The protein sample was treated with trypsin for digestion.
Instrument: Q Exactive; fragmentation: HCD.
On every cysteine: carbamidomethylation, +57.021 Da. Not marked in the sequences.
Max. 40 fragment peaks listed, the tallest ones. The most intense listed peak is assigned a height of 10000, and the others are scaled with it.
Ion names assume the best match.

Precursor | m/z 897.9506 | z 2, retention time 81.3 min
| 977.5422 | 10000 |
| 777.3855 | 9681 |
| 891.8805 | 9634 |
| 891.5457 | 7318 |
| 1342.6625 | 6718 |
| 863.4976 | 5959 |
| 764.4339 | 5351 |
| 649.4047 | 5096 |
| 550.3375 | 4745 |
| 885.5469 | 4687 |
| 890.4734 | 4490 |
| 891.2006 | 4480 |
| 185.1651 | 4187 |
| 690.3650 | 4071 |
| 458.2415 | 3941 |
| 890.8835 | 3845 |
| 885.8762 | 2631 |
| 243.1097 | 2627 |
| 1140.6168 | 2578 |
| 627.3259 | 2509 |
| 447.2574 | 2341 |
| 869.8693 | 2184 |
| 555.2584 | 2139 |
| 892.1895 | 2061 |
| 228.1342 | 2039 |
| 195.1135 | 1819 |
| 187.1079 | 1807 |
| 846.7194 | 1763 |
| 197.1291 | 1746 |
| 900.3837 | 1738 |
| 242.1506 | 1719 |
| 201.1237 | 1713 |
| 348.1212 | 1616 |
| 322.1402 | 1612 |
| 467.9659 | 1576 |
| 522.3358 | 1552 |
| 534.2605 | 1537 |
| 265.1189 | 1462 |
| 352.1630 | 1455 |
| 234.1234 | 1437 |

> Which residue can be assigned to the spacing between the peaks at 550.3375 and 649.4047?
The two peaks differ by 99.0672; this matches valine (V), residue mass 99.0684.

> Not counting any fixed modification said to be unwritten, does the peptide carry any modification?
No.

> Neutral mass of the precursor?
Neutral mass: 1793.887 Da; formula: (m/z − 1.00728) × 2.

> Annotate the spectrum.
187.1079 → b2
550.3375 → b5
649.4047 → b6
764.4339 → b7
863.4976 → b8
977.5422 → b9
1140.6168 → b10
1342.6625 → b12
322.1402 → y3-H2O
352.1630 → int. HVD

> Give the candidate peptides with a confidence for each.
VSLIHVDVNYSDLYTG
Confidence in the match: 99%

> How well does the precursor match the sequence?
The theoretical value, m/z 897.9491, yields a relative error of +1.7 ppm.

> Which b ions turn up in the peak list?
b2, b5, b6, b7, b8, b9, b10 and b12.